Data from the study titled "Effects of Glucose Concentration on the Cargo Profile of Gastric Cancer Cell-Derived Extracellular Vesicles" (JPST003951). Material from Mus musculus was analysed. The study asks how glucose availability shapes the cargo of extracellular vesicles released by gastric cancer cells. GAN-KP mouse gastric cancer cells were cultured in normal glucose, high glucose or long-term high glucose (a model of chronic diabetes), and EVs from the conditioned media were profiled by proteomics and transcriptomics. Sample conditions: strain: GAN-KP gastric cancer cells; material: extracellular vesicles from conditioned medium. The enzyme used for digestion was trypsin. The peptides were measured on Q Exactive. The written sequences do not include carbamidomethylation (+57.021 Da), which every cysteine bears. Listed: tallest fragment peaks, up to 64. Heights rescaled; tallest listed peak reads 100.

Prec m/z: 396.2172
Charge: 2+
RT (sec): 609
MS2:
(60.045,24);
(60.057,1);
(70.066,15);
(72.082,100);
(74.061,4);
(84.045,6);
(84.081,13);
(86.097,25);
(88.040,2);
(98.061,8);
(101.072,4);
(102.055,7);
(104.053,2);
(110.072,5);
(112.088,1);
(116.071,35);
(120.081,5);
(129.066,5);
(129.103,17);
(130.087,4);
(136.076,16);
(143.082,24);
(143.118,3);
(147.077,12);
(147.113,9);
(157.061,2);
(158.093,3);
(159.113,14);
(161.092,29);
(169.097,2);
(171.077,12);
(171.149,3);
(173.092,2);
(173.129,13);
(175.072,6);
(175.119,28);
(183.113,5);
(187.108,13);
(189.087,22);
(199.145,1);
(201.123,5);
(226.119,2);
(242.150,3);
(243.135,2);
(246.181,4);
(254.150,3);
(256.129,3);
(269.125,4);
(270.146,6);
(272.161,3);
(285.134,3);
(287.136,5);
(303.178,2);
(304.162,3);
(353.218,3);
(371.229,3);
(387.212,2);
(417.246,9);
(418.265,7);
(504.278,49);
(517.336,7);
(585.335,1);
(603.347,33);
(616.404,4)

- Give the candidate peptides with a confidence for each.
  STVSLER
Confidence: 0.99

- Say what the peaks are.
    72.08 immonium V
  504.28 y4
  603.35 y5
  161.09 a2
  175.12 y1
  86.10 immonium L/I
  60.05 a1
  189.09 b2
  159.11 internal VS-CO
  187.11 internal VS
  173.13 internal TV-CO
  171.08 b2-H2O
  417.25 y3
  102.06 immonium E
  270.15 b3-H2O
  84.05 immonium E-H2O
  201.12 internal TV
  183.11 internal TV-H2O
  287.14 y2-NH3
  74.06 immonium T
  304.16 y2
  158.09 y1-NH3
  243.14 internal LE
  387.21 precursor-H2O^2
  169.10 internal VS-H2O
  585.34 y5-H2O
  112.09 immonium R-NH3

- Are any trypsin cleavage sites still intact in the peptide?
  None.